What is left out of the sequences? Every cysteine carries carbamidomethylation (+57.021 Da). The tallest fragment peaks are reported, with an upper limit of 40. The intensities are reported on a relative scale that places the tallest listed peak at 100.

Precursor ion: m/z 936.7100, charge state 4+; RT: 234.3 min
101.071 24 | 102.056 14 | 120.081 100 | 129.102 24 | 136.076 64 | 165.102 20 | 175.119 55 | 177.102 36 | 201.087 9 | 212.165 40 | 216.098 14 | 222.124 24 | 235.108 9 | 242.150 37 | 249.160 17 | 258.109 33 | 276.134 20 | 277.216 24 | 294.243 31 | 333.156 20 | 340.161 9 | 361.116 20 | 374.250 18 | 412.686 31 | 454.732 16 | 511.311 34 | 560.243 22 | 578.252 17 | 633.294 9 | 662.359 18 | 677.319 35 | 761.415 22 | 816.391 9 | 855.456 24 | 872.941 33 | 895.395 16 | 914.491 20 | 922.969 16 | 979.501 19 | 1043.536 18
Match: FQSSAVMALQEACEAYLVGLFEDTNLCAIHAKR at M+1 - weak, 55%
Fragment ions:
ion	m/z
Imm-Q	101.071
Imm-E	102.056
Imm-F	120.081
Imm-Y	136.076
y1	175.119
b2	276.134
int. EAC	361.116
y3	374.250
y4	511.311
y7	855.456
y15++	872.941

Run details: Taxon: Homo sapiens. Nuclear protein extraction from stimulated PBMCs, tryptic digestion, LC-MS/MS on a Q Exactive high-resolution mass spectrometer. Sample conditions: material: peripheral blood mononuclear cells; treatment: inflammatory stimulation; extract: nuclear proteins; method: Q Exactive LC-MS/MS. The protein sample was treated with trypsin for digestion. The fragmentation method was HCD.